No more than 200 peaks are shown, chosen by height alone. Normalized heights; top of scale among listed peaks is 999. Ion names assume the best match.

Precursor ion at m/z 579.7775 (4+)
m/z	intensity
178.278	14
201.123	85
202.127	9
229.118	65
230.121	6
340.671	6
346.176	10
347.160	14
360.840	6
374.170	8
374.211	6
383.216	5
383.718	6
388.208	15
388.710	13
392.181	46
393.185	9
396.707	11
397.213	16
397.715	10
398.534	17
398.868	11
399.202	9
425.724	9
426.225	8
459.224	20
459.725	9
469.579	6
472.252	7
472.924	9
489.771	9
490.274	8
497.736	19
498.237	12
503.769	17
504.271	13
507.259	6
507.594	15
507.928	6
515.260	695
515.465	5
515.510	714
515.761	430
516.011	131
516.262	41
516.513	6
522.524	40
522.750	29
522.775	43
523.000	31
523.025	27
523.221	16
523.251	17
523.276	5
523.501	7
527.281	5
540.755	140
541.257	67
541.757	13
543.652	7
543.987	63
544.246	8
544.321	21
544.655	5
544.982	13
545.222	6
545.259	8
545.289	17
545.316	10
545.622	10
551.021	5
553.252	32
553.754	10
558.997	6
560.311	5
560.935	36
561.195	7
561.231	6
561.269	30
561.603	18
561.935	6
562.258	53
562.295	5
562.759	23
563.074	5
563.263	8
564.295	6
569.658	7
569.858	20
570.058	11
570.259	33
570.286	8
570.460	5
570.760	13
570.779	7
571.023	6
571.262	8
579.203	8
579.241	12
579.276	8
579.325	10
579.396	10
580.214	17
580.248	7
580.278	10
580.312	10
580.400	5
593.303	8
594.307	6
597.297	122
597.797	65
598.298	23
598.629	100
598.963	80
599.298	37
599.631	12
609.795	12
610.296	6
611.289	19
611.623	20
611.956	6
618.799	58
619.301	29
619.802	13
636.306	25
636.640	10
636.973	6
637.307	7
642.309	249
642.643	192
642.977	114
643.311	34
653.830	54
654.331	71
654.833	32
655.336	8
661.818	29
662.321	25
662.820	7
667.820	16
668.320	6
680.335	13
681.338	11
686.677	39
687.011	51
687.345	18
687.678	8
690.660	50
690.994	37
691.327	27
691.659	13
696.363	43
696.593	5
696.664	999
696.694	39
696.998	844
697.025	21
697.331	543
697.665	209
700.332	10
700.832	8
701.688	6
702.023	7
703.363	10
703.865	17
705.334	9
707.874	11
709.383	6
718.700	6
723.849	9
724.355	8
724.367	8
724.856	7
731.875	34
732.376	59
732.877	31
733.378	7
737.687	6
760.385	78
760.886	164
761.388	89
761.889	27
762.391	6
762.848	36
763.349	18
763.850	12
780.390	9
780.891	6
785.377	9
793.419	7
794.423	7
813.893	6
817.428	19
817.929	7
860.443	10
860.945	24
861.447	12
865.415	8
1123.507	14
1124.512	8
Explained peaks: 201.123 a(2), 202.127 a(2) 13C, 229.118 b(2), 230.121 b(2) 13C, 360.840 y(8)³⁺, 374.170 b(3)-H2O, 392.181 b(3), 393.185 b(3) 13C, 396.707 b(6)²⁺, 398.534 y(9)³⁺, 398.868 y(9)³⁺ 13C, 399.202 y(9)³⁺ 13C2, 459.224 y(7)²⁺, 459.725 y(7)²⁺ 13C, 472.252 LRDS internal, 497.736 b(8)²⁺, 498.237 b(8)²⁺ 13C, 516.262 MLRD internal, 522.750 y(16)⁴⁺, 523.000 y(16)⁴⁺ 13C, 523.221 b(4), 523.251 y(16)⁴⁺ 13C2, 523.501 y(16)⁴⁺ 13C3, 540.755 y(8)²⁺, 541.257 y(8)²⁺ 13C, 541.757 y(8)²⁺ 13C2, 551.021 y(17)⁴⁺, 553.252 b(9)-H2O²⁺, 553.754 b(9)-H2O²⁺ 13C, 560.935 y(13)³⁺, 561.269 y(13)³⁺ 13C, 561.603 y(13)³⁺ 13C2, 561.935 y(13)³⁺ 13C3, 562.258 b(9)²⁺, 562.759 b(9)²⁺ 13C, 563.263 b(9)²⁺ 13C2, 564.295 YMLR internal, 597.297 y(9)²⁺, 597.797 y(9)²⁺ 13C, 598.298 y(9)²⁺ 13C2, 598.629 y(14)³⁺, 598.963 y(14)³⁺ 13C, 599.298 y(14)³⁺ 13C2, 599.631 y(14)³⁺ 13C3, 609.795 b(10)-H2O²⁺, 610.296 b(10)-H2O²⁺ 13C, 618.799 b(10)²⁺, 619.301 b(10)²⁺ 13C, 619.802 b(10)²⁺ 13C2, 636.306 b(5), 637.307 b(5) 13C, 642.309 y(15)³⁺, 642.643 y(15)³⁺ 13C, 642.977 y(15)³⁺ 13C2, 643.311 y(15)³⁺ 13C3, 661.818 y(10)²⁺, 662.321 y(10)²⁺ 13C, 662.820 y(10)²⁺ 13C2, 696.664 y(16)³⁺, 696.998 y(16)³⁺ 13C, 697.331 y(16)³⁺ 13C2, 697.665 y(16)³⁺ 13C3, 700.332 b(11)²⁺, 700.832 b(11)²⁺ 13C, 705.334 y(11)²⁺, 762.848 y(12)²⁺, 763.349 y(12)²⁺ 13C, 763.850 y(12)²⁺ 13C2, 813.893 b(13)²⁺, 1123.507 b(9), 1124.512 b(9) 13C
Likeliest peptide: DLYMLRDSELYQVFHAC(cam)R - 0.98
Formula: C102H154N28O30S2
Calculated monoisotopic mass: 2315.0827 Da
Explained intensity: 54%
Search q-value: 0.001
From protein: Dihydropyrimidinase-related protein 5 (Dpysl5, Q9EQF6)
Location: 165-182
Order taken from the database: Q12-V13, F14-R18

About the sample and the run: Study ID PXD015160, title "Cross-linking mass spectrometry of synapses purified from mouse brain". Material from Mus musculus was analysed. Sample conditions: material: hippocampal synaptosomes; treatment: DSSO cross-linking. Peptides were produced with trypsin as the protease. Instrument: LTQ Orbitrap, CID.